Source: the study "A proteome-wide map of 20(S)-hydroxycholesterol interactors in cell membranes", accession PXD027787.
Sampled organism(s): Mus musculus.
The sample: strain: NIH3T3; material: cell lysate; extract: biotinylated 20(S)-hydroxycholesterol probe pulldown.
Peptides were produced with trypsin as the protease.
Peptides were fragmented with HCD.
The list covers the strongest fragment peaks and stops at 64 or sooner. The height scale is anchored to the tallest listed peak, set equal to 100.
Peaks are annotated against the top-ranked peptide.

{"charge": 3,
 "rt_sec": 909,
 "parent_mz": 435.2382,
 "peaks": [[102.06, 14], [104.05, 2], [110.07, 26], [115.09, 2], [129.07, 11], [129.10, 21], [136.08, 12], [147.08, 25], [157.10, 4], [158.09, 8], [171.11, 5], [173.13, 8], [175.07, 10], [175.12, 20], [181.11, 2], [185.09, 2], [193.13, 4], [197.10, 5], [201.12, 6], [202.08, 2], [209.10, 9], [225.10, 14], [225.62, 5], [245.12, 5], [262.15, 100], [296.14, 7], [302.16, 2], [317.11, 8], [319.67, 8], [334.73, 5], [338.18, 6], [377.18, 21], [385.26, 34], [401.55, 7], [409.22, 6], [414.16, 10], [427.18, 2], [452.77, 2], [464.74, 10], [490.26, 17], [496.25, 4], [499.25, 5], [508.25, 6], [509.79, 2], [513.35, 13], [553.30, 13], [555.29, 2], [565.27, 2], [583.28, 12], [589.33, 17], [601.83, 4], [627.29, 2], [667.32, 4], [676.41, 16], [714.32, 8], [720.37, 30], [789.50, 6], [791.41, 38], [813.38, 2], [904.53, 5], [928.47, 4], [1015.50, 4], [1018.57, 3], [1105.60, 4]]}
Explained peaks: {"175.12": "y1", "385.26": "y3", "193.13": "y3^2+", "513.35": "y4", "676.41": "y5", "789.50": "y6", "904.53": "y7", "452.77": "y7^2+", "1018.57": "y8", "509.79": "y8^2+", "1105.60": "y9", "553.30": "y9^2+", "601.83": "y10^2+", "401.55": "y10^3+", "158.09": "y1-NH3", "171.11": "a2", "317.11": "int. SND", "414.16": "int. PSND", "136.08": "imm(Y)"}
Suggested sequence: TPSNDLYKPLR 0.99
Modifications: none
Chemical formula: C58H94N16O18
Bonds covered: 9 of 10
From protein: Programmed cell death 6-interacting protein (Pdcd6ip, Q9WU78)
Species: Mus musculus
Measured neutral mass: 1302.693 Da
Stretches of unproven order: P9-L10